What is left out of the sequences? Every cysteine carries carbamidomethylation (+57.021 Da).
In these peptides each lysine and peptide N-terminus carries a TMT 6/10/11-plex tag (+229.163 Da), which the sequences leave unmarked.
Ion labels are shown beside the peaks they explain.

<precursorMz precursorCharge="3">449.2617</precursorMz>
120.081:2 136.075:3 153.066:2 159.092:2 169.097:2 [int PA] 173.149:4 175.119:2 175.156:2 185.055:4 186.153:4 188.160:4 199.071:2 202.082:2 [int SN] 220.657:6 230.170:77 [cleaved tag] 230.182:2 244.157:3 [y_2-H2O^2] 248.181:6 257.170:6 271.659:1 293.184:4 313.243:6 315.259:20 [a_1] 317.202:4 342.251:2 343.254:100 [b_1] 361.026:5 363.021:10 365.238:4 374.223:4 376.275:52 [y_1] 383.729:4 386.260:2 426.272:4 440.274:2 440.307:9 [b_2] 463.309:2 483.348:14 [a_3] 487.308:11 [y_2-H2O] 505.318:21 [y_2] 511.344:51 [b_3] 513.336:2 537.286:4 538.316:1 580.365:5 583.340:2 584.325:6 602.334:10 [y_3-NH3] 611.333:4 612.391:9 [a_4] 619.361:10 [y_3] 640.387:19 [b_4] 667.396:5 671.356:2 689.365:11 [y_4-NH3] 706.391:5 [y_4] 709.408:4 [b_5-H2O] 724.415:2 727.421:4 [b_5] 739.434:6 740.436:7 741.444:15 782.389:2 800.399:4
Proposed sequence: LPAESNEK
Match confidence: 99%
PTMs: only the fixed ones | Monoisotopic mass: 1344.7655 Da | Matched intensity: 72% | Protein match: Oxysterol-binding protein 1 (OSBP, P22059) | Residues: 247-254 | Protein's organism: Homo sapiens | Observed mass: 1344.763 Da | Residues whose order the peaks leave open: none

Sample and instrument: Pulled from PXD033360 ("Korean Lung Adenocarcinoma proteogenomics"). Derived from Homo sapiens. Conditions of this sample: material: lung tissue; clinical group: never-smoker lung adenocarcinoma without EGFR or ALK alteration; extract: tryptic peptides, high-pH reversed-phase fraction, global proteome; fraction: 12. The proteins were cleaved with trypsin. Acquisition: HCD on Q Exactive.